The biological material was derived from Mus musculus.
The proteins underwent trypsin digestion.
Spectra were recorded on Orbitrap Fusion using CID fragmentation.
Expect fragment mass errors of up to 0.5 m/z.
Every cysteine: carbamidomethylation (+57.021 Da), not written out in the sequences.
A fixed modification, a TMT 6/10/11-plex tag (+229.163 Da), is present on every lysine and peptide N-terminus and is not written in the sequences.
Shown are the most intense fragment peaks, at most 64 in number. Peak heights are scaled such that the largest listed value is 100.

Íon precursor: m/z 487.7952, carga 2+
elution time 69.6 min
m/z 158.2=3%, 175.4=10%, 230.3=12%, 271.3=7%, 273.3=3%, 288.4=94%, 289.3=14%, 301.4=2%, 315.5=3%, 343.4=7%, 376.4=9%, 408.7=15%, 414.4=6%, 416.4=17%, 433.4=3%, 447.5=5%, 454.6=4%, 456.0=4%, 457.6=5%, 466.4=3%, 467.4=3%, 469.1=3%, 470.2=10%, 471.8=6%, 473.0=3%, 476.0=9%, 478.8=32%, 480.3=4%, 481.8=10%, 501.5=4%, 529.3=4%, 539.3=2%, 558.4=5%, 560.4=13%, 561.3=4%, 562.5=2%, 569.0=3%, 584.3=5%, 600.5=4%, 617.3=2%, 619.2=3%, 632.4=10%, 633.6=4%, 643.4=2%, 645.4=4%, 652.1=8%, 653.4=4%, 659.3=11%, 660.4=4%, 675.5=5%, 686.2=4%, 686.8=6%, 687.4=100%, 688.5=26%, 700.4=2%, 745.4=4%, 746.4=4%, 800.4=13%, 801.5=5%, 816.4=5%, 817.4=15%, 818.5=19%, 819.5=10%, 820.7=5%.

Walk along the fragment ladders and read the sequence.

With a charge of 2+, the precursor at m/z 487.7952 amounts to 973.576 Da as a neutral molecule.

y series (read from the C-terminus; start 19.018, water plus a proton):
y1 175.4: +156.4 = R
y2 288.4: +113.0 = L/I
y(n) 632.4: +344.0 = a gap, not read here
Last y ion to whole peptide (MH+): 342.2 = L/I with the terminal +229.16

Stepping through the b ions from the N-terminus, beginning from a proton (1.007):
b1 343.4: +342.4 = L/I with the terminal +229.16
b2 414.4: +71.0 = A
b3 501.5: +87.1 = S
b4 558.4: +56.9 = G
b5 687.4: +129.0 = E
b6 800.4: +113.0 = L/I
Step from the final b ion to the whole peptide (MH+ - H2O): 156.2 = R

The assignment is LASGELR, and calculation gives its mass as 973.576 Da. Note that the steps do not separate L from I.

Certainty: highly likely
Peak identities: y1-17 = 158.2, y1 = 175.4, y2-17 = 271.3, y2 = 288.4, a1 = 315.5, b1 = 343.4, b2 = 414.4, precursor-18^2 = 478.8, b3 = 501.5, b4 = 558.4, y6 = 632.4, b5 = 687.4, b5 isotope = 688.5, b6 = 800.4, b6 isotope = 801.5